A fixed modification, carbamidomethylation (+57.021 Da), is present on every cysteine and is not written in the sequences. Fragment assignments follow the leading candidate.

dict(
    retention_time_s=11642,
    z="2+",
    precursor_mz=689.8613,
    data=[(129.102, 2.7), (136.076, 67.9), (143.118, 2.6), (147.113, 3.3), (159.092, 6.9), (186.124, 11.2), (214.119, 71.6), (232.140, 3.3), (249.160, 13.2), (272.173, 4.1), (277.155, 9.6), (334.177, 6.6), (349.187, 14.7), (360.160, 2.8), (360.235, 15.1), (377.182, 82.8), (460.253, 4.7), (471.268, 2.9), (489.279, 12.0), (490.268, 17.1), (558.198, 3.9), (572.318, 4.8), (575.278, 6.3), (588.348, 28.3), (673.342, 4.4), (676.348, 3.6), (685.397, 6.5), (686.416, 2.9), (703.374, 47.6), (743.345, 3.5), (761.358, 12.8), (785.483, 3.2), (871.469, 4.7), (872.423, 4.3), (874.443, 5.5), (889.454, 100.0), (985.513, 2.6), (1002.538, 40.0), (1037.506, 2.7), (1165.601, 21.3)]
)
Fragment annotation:
147.113  y1 +K
360.235  y3 +GR
489.279  y4 +E
588.348  y5 +V
703.374  y6 +D
889.454  y7 +W
1002.538  y8 +L
1165.601  y9 +Y
214.119  b2 +(carb)-GI
377.182  b3 +Y
490.268  b4 +L
676.348  b5 +W
129.102  y1-H2O
471.268  y4-H2O
985.513  y8-NH3
872.423  b7-H2O
186.124  a2
349.187  a3
249.160  internal IY-CO
277.155  internal IY
136.076  Y immonium
159.092  W immonium
Possible peptides:
- (carb)-GIYLWDVEGRK | 0.99
Mods: carbamylation on the N-terminus; Precursor error: +2.9 ppm; Bond coverage: 8 of 10; Protein match: Ornithine aminotransferase, mitochondrial (OAT, P04181)

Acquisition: Sample species: Homo sapiens. Conditions of this sample: strain: HEK293T; material: cells; method: Q Exactive, data-dependent MS/MS. Proteins were proteolysed with trypsin. Fragmentation was carried out by HCD.